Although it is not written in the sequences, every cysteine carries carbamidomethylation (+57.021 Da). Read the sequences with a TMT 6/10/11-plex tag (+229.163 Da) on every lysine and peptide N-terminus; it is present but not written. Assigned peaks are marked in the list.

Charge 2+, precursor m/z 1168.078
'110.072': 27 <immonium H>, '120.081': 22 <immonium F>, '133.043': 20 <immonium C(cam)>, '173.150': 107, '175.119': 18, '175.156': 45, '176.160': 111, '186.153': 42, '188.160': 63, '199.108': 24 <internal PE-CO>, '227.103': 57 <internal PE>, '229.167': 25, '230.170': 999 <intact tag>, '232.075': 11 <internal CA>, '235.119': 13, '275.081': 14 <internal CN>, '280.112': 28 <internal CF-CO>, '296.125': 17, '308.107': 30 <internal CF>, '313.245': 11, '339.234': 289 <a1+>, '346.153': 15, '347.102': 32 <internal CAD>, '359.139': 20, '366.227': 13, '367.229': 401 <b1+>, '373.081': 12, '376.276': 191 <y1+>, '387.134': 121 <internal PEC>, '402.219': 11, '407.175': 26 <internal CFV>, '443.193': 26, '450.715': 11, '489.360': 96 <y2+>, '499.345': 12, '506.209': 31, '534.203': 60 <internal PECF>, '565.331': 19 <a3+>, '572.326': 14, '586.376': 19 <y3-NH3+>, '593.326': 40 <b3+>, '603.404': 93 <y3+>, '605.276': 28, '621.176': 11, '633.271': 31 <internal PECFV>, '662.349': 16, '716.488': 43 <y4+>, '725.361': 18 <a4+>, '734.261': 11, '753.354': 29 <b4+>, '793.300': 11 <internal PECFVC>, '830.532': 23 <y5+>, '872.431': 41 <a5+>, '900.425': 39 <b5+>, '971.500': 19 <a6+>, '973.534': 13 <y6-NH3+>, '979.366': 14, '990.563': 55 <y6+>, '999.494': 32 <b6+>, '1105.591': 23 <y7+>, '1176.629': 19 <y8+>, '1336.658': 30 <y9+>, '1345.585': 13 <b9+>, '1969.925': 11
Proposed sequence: HPECFVCADCNLNLK (high, 99%)
Calculated monoisotopic mass: 2334.1325 Da
Cleavages seen: 13 of 14
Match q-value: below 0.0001
Protein match: PDZ and LIM domain protein 3 (Pdlim3, O70209)
Location: 266-280
Measured neutral mass: 2334.141 Da

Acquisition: Derived from Mus musculus. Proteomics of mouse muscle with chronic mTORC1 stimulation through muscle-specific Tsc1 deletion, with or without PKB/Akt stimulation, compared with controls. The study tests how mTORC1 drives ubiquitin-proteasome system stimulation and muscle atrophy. Sample conditions: material: skeletal muscle. Peptides were produced with trypsin as the protease. Acquisition was done on Q Exactive HF.